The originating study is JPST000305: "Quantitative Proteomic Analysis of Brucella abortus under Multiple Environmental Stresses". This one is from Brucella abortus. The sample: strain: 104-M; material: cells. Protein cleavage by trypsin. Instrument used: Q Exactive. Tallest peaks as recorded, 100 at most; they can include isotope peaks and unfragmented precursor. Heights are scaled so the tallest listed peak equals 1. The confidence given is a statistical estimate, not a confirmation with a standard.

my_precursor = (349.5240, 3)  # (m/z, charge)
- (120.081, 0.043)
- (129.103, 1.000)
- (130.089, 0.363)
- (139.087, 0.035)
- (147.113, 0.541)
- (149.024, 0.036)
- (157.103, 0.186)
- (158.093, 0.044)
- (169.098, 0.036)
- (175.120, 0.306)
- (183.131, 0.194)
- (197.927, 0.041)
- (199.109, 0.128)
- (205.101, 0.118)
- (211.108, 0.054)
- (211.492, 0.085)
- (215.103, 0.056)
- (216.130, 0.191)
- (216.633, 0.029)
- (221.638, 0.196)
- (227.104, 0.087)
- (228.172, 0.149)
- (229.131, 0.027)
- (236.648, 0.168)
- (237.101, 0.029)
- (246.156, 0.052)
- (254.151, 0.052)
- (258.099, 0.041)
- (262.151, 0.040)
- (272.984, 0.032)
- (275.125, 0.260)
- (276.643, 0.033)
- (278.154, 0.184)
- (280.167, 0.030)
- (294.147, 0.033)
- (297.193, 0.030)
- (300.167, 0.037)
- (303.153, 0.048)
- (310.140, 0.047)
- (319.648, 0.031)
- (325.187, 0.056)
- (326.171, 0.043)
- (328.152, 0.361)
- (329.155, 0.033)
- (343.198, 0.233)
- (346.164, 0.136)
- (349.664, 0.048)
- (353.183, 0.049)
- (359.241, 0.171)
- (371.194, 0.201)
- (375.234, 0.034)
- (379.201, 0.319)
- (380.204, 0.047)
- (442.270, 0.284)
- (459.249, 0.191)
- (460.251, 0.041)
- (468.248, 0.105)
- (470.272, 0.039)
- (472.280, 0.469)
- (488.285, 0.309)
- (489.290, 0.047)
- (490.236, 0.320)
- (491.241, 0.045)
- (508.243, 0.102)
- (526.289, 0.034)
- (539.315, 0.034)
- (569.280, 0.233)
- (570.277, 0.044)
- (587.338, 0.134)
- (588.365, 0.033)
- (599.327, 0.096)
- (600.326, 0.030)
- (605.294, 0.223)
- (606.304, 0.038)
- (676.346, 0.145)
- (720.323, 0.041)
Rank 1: VKVDPETMK - 99%
Modifications: none; Elemental formula: C45H79N11O15S; Monoisotopic mass: 1045.5478 Da; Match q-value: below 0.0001; Species: Brucella abortus; Residues the ladder does not order: V1-K2
Marked peaks: y1-H2O = 129.103; y1 = 147.113; y1-NH3 = 130.089; internal-PET = 328.152; y4-H2O = 490.236; y3 = 379.201; b4 = 442.270; internal-KVD = 343.198; y5 = 605.294; b4^2 = 221.638; y2 = 278.154; b2 = 228.172; y4 = 508.243; y5^2 = 303.153; y3 M+1 = 380.204; internal-PET-H2O = 310.140; y4-H2O M+1 = 491.241; b6-NH3^2 = 326.171; y6 = 720.323; b5 = 539.315; y5-H2O^2 = 294.147; internal-PET M+1 = 329.155
Probable co-eluting peptide: HHAIVELAR, charge 3, m/z 349.20; its peaks: y1 = 175.120; y2 = 246.156; b2 = 275.125; b3 = 346.164; y3 = 359.241; b4 = 459.249; y4 = 488.285